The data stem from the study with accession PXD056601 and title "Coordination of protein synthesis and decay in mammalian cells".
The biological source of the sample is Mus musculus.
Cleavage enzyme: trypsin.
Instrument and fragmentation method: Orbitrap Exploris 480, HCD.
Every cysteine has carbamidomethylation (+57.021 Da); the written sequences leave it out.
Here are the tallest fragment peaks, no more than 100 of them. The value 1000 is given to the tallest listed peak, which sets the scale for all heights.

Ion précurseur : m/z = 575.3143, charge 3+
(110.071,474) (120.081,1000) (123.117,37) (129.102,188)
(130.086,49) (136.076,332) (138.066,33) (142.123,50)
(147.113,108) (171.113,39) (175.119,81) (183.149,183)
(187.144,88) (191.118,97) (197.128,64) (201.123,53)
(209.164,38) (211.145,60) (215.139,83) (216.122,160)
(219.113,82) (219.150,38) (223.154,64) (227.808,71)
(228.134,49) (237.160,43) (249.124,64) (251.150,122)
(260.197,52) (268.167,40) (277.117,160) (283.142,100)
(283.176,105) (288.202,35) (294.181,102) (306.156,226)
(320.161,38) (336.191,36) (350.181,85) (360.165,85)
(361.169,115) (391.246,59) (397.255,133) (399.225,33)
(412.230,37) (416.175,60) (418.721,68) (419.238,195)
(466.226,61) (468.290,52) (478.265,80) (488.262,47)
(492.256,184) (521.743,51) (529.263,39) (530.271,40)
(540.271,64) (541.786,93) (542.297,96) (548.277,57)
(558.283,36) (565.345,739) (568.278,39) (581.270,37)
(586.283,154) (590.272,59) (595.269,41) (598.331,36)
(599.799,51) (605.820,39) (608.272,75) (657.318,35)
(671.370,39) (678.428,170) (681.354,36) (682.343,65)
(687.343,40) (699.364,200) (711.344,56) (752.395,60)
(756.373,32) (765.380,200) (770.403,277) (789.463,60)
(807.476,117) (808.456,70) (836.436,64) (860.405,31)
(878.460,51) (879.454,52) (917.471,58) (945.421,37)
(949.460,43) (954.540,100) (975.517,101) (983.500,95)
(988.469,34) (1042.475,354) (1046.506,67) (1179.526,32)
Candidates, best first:
1. N[+0.9840]GKDLGLAFEIPAHIK [98%]
Mods: deamidation on N1
Calculated mass: 1722.9305 Da
Intensity explained: 58%
Protein: ATP-dependent RNA helicase DDX1 (Ddx1, Q91VR5)
Location: 208-223
Organism: Mus musculus
Peak assignments: Imm-H at 110.071; Imm-F at 120.081; y1-H2O at 129.102; y1-NH3 at 130.086; y1 at 147.113; int(LG) at 171.113; int(IP-CO) at 183.149; int(AF-CO) at 191.118; int(IP) at 211.145; int(AF) at 219.113; int(HI-CO) at 223.154; int(FE-CO) at 249.124; int(HI) at 251.150; y2 at 260.197; int(FE) at 277.117; b3-H2O at 283.142; y5++ at 283.176; int(PAH) at 306.156; y3 at 397.255; int(DLGL) at 399.225; b4 at 416.175; int(IPAH) at 419.238; y4 at 468.290; b5 at 529.263; a6 at 558.283; y5 at 565.345; b6-H2O at 568.278; b6 at 586.283; a7 at 671.370; y6 at 678.428; b7-H2O at 681.354; b7-NH3 at 682.343; b7 at 699.364; b8-H2O at 752.395; b8 at 770.403; y7-H2O at 789.463; y7 at 807.476; b9 at 917.471; y8 at 954.540; b10 at 1046.506